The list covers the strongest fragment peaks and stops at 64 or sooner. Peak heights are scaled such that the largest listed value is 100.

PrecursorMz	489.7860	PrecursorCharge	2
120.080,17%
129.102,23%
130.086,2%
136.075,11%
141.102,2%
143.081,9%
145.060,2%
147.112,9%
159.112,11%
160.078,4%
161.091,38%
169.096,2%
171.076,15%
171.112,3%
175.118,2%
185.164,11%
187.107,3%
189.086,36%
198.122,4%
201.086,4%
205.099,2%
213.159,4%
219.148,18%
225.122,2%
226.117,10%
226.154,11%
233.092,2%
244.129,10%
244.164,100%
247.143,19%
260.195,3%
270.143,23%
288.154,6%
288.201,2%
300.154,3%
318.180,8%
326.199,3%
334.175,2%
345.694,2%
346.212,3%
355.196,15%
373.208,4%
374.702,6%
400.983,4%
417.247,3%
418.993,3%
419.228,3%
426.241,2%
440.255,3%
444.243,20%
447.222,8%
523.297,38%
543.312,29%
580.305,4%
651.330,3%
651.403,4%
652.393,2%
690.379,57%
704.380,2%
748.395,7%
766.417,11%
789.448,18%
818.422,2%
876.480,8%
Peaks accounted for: 175.118 -> y1, 426.241 -> y4, 523.297 -> y5, 326.199 -> y6^2+, 766.417 -> y7, 440.255 -> y8^2+, 213.159 -> b2, 690.379 -> b7-17, 345.694 -> b7-17^2+, 185.164 -> a2
Suggested sequence: VLDKPGPPR (prob. 99%)
Elemental formula: C44H75N13O12 | Precursor mass error: -8.5 ppm | Intensity explained: 19% | Backbone bonds with an ion: 6 of 8 | Protein's organism: Mus musculus | Order not shown by the fragments: G6-P8

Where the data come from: Derived from Mus musculus. The study examines how pancreatic cancer-induced cachexia changes the active kinome of skeletal muscle. Mice received orthotopic pancreatic cancer cells or a sham surgery. Quadriceps muscle was collected when tumour-bearing mice showed cachexia and was profiled by kinase inhibitor bead enrichment and LC-MS/MS. The sample: strain: C57BL/6J; material: quadriceps muscle; extract: multiplexed kinase inhibitor bead enrichment. Protease for the digest: trypsin. For these measurements the instrument was Q Exactive HF and fragmentation was done by HCD.